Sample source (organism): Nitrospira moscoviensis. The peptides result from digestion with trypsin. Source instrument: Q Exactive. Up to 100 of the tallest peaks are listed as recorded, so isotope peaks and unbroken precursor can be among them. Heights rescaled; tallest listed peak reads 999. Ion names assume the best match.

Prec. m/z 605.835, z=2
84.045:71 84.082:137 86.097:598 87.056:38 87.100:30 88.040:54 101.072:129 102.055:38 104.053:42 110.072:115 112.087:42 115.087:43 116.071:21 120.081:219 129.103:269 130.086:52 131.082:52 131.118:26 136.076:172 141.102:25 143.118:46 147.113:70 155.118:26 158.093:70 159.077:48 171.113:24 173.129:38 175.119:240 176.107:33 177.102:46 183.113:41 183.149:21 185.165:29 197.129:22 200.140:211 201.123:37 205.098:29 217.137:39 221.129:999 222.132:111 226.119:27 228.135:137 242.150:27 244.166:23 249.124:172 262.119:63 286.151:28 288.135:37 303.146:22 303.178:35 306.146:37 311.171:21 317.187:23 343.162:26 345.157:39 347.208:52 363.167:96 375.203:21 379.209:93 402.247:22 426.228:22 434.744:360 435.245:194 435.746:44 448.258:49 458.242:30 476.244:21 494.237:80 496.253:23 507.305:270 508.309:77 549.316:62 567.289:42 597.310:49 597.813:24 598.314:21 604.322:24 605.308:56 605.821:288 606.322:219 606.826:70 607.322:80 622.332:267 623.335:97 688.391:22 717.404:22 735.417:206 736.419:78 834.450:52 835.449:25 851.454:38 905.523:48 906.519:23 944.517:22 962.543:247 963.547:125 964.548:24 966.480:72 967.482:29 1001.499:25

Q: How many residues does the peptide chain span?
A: 11 residues in total.

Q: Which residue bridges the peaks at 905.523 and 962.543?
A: Gap 57.020: glycine (G), residue mass 57.021.

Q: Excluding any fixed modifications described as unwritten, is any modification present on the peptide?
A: Yes, this peptide carries deamidation on N7.

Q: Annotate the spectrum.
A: a2 221.129, imm L/I 86.097, y4 507.305, y1-18 129.103, y5 622.332, y9 962.543, imm F 120.081, y6 735.417, b2 249.124, imm K-17 84.082, int(GGI) 228.135, y9 13C 963.547, a2 13C 222.132, y5 13C 623.335, b4 363.167, y6 13C 736.419, y4 13C 508.309, y1 147.113, int(FGG) 262.119, y1-17 130.086, y8 905.523, int(GI-28) 143.118, int(FG-28) 177.102, imm R-17 112.087, b4-18 345.157, b3-18 288.135, b3 306.146, b5-18 458.242, imm L/I 13C 87.100, int(FG) 205.098, y9 13C2 964.548, int(GI) 171.113, y8 13C 906.519, int(FGGI) 375.203

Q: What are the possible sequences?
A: TFGGIIN[Deamidated]GFRK
Confidence: 0.99

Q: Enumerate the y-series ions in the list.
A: y1, y4, y5, y6, y8 and y9.

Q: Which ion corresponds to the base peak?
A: m/z 221.129 corresponds to a2, i.e. the first 2 residues (TF), charge 1+, minus CO.

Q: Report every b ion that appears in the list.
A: b2, b3 and b4.

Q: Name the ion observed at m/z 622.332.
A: The ion y5 gives the peak at m/z 622.332; it corresponds to the last 5 residues (NGFRK), charge 1+.